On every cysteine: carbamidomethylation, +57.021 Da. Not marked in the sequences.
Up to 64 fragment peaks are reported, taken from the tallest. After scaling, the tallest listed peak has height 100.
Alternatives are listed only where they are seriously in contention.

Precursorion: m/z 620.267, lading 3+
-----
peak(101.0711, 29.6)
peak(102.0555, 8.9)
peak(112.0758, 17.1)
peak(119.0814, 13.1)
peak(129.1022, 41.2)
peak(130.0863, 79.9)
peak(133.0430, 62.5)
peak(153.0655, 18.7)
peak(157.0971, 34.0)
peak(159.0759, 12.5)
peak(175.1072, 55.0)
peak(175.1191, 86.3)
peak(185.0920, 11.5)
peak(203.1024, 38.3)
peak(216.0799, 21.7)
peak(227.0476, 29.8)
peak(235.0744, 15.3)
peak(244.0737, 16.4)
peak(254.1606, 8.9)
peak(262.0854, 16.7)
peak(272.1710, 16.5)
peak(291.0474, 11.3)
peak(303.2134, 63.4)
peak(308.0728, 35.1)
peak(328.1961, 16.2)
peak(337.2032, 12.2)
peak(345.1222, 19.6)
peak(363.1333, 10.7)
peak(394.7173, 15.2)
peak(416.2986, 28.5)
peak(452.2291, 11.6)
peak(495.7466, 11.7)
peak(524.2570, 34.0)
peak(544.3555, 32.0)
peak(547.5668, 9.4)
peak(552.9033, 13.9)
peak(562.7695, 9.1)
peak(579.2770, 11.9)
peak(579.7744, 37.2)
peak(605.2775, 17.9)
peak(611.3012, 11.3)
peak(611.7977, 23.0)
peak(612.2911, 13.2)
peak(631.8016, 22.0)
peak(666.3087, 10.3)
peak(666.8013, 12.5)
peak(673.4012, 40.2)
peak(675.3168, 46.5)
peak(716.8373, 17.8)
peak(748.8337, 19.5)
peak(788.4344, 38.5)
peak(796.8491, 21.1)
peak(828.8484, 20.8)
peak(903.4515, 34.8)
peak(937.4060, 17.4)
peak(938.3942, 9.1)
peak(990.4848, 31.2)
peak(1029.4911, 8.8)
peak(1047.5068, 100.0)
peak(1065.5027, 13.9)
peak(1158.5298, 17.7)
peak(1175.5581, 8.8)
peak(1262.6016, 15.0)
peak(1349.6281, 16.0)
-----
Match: TTCM(ox)SSQGSDDEQIKR (0.99)
Molecular formula: C70H119N23O32S2 | Calculated mass: 1857.7833 Da | Intensity explained: 71% | From protein: Septin-10 (SEPTIN10, Q9P0V9) | Protein positions: 20-35 | Observed mass: 1857.779 Da | Order not fixed by the main ion series: none
Peak identities: imm. Q = 101.0711, imm. E = 102.0555, imm. C(cam) = 133.0430, a2 = 175.1072, y1 = 175.1191, b2-H2O = 185.0920, b2 = 203.1024, internal M(ox)S = 235.0744, internal TC-H2O = 244.0737, internal TC = 262.0854, y2 = 303.2134, internal CM(ox) = 308.0728, y5-H2O++ = 328.1961, y5++ = 337.2032, b3-H2O = 345.1222, b3 = 363.1333, y6++ = 394.7173, y3 = 416.2986, y7++ = 452.2291, y8++ = 495.7466, y9++ = 524.2570, y4 = 544.3555, y14+++ = 552.9033, y10-H2O++ = 579.2770, y10-NH3++ = 579.7744, y11++ = 631.8016, y12-H2O++ = 666.3087, y12-NH3++ = 666.8013, y5 = 673.4012, y12++ = 675.3168, y13-CH4SO++ = 716.8373, y13++ = 748.8337, y14-CH4SO++ = 796.8491, y14++ = 828.8484, y7 = 903.4515, y8 = 990.4848, y9-H2O = 1029.4911, y9 = 1047.5068, y10-NH3 = 1158.5298, y10 = 1175.5581, y11 = 1262.6016, y12 = 1349.6281

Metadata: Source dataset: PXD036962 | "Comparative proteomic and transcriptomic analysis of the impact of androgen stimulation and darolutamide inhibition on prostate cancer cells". Sampled organism(s): Homo sapiens. The sample: strain: VCaP; material: prostate cancer cell line. Proteins were digested with trypsin. The fragmentation method was HCD, and the measurements were made on Q Exactive Plus.